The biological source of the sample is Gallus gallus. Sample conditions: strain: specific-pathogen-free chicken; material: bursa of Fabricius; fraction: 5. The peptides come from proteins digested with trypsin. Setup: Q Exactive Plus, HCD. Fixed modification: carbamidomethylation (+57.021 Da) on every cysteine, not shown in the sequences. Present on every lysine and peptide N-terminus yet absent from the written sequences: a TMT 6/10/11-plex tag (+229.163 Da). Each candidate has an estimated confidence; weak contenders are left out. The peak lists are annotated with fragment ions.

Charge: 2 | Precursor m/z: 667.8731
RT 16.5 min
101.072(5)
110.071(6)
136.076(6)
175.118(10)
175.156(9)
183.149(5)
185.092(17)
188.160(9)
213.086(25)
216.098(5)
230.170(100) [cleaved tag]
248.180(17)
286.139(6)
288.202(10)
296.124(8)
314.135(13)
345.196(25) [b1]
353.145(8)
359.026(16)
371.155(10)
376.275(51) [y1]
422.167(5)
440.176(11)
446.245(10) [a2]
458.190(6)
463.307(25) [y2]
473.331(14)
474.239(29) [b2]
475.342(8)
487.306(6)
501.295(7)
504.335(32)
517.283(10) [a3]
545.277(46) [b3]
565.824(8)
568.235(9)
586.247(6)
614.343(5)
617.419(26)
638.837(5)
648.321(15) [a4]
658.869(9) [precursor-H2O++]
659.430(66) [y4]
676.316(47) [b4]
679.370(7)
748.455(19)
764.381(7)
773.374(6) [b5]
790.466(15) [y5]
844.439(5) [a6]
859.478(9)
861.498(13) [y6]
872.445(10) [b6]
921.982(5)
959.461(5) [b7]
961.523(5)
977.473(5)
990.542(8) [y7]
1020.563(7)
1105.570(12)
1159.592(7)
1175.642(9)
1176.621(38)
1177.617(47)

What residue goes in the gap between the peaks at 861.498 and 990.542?
It works out to 129.044, which fits glutamate (E) (residue mass 129.043).

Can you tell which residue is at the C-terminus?
K, that is, lysine.

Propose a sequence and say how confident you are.
DEAMPVSK (prob. 99%)

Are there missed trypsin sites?
None present.

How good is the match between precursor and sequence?
Error in ppm: -0.1 (calculated m/z 667.8731).